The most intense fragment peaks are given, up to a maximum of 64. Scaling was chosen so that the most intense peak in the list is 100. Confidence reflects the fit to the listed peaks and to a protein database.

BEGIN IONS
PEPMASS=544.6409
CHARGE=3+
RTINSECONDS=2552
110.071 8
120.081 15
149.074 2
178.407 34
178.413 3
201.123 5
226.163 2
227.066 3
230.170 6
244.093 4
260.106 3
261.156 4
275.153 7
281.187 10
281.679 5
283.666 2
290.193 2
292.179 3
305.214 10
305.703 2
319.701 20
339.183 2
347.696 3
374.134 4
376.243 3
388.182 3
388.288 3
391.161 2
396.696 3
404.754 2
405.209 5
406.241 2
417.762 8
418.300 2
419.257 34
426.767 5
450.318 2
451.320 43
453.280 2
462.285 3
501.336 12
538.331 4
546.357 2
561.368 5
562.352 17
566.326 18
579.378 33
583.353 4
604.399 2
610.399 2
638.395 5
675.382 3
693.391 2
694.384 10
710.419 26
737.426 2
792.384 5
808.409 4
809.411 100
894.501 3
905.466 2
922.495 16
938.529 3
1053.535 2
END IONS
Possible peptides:
1. [TMTpro]-NFQDIMQK[TMTpro], 0.99
Modified residues: a TMTpro tag on the N-terminus and a TMTpro tag on K8
Elemental formula: C60[13C]14H120N14[15N]4O20S
Monoisotopic mass: 1630.8998 Da
Matched intensity: 65%
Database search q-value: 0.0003
From protein: 5-aminolevulinate synthase, non-specific, mitochondrial (ALAS1, P13196)
Taxon: Homo sapiens
Precursor neutral mass: 1630.901 Da
Peak assignments: b4 (809.411), y1 (451.320), b1 (419.257), y2 (579.378), y3 (710.419), b2 (566.326), y2-NH3 (562.352), b5 (922.495), imm F (120.081), b3 (694.384), tag ion (305.214), y2-NH3++ (281.679), y2-H2O (561.368), b4-NH3 (792.384), a2 (538.331), int. QD (244.093), int. MQ (260.106), y5 (938.529), a5 (894.501), int. FQD (391.161), b6 (1053.535), y2++ (290.193), y1++ (226.163), b5-NH3 (905.466), y3-NH3 (693.391)

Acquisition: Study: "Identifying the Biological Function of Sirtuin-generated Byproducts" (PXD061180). Material from Homo sapiens was analysed. Protease used: trypsin. Instrument: Orbitrap Fusion Lumos, HCD.